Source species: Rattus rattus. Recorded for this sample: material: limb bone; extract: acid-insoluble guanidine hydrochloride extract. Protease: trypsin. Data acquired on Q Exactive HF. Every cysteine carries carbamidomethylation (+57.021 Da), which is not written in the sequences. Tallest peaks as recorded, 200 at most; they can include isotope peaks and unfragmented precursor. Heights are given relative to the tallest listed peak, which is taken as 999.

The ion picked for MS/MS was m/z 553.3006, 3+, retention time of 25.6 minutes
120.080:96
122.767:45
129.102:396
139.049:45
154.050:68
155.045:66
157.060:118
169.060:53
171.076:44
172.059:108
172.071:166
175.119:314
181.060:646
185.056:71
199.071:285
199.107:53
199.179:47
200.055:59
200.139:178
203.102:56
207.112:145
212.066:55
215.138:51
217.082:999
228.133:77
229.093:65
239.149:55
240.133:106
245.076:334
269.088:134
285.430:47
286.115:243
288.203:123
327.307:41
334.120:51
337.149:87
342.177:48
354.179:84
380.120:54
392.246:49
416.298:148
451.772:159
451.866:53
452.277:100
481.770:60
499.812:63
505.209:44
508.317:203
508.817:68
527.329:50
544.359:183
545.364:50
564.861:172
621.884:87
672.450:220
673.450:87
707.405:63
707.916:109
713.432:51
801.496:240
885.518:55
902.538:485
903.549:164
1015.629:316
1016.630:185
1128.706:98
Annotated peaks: 172.071 GN internal; 175.119 y1; 200.139 y3-NH3²⁺; 215.138 LT internal; 217.082 a2; 228.133 NL internal; 229.093 NN internal; 245.076 b2; 286.115 GNN internal; 288.203 y2; 342.177 NNL internal; 392.246 y6-H2O²⁺; 416.298 y3; 451.772 y7²⁺; 452.277 y7²⁺+i; 499.812 y8-NH3²⁺; 508.317 y8²⁺; 508.817 y8²⁺+i; 527.329 y4-NH3; 544.359 y4; 545.364 y4+i; 564.861 y9²⁺; 621.884 y10²⁺; 672.450 y5; 673.450 y5+i; 707.405 y12²⁺; 801.496 y6; 885.518 y7-NH3; 902.538 y7; 903.549 y7+i; 1015.629 y8; 1016.630 y8+i; 1128.706 y9
Rank 1: DEGNNLLTEKQKLR [0.99]
Mods: none
Chemical formula: C69H120N22O25
Precursor error: +0.3 ppm
Cleavages seen: 11 of 13
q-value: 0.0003
Source protein: SPARC (Sparc, P16975)
Protein positions: 180-193
Neutral mass: 1656.880 Da